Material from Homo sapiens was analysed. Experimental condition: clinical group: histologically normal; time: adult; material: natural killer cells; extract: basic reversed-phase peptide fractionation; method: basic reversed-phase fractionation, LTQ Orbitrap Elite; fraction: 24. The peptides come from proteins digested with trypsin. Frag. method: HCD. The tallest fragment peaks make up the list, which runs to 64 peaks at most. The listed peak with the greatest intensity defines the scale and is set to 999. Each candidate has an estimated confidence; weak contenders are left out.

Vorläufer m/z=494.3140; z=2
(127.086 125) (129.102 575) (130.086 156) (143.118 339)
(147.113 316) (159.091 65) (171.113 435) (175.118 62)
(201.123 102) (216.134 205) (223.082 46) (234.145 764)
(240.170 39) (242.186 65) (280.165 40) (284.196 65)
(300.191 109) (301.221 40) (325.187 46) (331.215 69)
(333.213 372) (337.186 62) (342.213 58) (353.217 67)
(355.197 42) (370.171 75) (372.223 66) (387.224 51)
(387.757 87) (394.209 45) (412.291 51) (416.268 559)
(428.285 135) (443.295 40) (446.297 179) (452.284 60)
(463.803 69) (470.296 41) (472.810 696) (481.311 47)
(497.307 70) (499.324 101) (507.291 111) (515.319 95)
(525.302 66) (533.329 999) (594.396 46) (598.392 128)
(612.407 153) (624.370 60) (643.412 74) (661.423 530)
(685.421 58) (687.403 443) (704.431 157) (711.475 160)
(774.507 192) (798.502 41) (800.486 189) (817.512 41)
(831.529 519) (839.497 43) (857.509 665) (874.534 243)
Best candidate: [Carbamyl]-LGLKSLVSK, 50% / [Carbamyl]-LGIKSLVSK, 50%
Mass alone cannot separate the I and L versions.
Fragment annotation (best match):
| m/z | ion |
|---|---|
| 533.329 | y5+ |
| 234.145 | y2+ |
| 129.102 | a1+ |
| 416.268 | y8++ |
| 661.423 | y6+ |
| 831.529 | y8+ |
| 171.113 | int GL |
| 333.213 | y3+ |
| 143.118 | int GL-CO |
| 147.113 | y1+ |
| 216.134 | y2-H2O+ |
| 774.507 | y7+ |
| 446.297 | y4+ |
| 130.086 | y1-NH3+ |
| 428.285 | y4-H2O+ |
| 300.191 | int SLV |
| 201.123 | int SL |
| 515.319 | y5-H2O+ |
| 387.757 | y7++ |
| 643.412 | y6-H2O+ |
| 331.215 | y6++ |
| 525.302 | b5-NH3+ |
| 242.186 | int LK |
| 387.224 | int SLVS |